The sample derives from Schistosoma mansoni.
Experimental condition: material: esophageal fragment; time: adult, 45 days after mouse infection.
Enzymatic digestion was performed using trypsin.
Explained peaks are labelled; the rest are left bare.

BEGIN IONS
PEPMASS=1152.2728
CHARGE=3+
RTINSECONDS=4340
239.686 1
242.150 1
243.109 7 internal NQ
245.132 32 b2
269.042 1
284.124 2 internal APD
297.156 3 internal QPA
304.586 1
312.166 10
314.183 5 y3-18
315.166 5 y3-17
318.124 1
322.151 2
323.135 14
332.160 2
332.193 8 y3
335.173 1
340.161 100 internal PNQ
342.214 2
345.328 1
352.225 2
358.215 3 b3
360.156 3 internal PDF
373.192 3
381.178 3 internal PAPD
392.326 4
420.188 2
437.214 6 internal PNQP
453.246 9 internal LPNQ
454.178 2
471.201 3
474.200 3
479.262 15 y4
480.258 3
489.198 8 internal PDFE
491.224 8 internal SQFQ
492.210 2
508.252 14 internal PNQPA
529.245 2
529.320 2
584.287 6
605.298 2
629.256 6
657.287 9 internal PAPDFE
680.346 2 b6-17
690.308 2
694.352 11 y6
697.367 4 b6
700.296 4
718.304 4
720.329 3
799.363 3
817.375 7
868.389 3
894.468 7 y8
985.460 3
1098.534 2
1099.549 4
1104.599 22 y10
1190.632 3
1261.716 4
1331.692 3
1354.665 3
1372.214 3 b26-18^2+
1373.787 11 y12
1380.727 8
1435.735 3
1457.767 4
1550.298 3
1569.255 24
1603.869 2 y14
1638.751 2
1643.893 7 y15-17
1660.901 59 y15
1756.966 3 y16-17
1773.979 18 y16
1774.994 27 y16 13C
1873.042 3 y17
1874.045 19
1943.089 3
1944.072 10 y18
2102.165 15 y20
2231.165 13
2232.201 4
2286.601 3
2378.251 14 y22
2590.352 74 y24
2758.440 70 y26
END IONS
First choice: MLLPNQPAPDFEGTAVIGTELRPISLSQFQGK (99%)
PTMs: none | Monoisotopic mass: 3453.7966 Da | Precursor mass error: -0.0 ppm | Explained intensity: 73% | Cleavages seen: 17 of 31 | Observed mass: 3453.797 Da | Order taken from the database: M1-L2, P4-Q6, P7-A8, P9-D10, F11-E12, G13-T14, T19-E20, L21-R22, P23-I24, S25-L26, S27-Q28, Q30-K32